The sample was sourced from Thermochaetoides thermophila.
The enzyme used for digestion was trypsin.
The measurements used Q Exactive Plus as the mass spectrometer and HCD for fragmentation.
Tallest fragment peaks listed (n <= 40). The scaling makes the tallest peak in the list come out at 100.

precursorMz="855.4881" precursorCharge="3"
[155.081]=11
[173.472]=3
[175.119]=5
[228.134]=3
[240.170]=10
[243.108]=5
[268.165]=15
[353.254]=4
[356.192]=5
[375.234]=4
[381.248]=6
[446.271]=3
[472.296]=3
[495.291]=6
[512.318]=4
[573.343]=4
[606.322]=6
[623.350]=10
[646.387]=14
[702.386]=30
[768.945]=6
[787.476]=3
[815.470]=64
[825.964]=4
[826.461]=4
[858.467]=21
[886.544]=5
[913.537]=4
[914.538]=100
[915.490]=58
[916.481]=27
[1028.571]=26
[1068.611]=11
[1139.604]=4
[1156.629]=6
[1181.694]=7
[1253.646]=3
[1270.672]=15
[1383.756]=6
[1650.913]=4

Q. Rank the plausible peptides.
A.
1) [TMT6plex]-ELTELVPGILNQLGPDSLASLR (confidence 99%)

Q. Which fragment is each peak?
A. y1 175.119, y3 375.234, y4 446.271, y6 646.387, y8 858.467, y9 915.490, y10 1028.571, y11 1156.629, y12 1270.672, y13 1383.756, y16 1650.913, y16++ 825.964, b2 472.296, b3 573.343, b4 702.386, b5 815.470, b6 914.538, b8 1068.611, b9 1181.694, y11-NH3 1139.604, y12-NH3 1253.646, a5 787.476, a6 886.544, internal PG 155.081, internal LN 228.134, internal NQ 243.108, internal PGI 268.165, internal LNQ 356.192, internal PGIL 381.248, internal PGILN 495.291, internal PGILNQ 623.350, y16++ 13C 826.461

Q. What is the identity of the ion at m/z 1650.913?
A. Identity of m/z 1650.913: y16 - the last 16 residues (PGILNQLGPDSLASLR), charge 1+.

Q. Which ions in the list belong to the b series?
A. b2, b3, b4, b5, b6, b8 and b9.

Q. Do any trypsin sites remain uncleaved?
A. No site was missed.

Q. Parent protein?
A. Nascent polypeptide-associated complex subunit beta (CTHT_0014390, G0S1Q0, Chaetomium thermophilum), residues 133 to 154.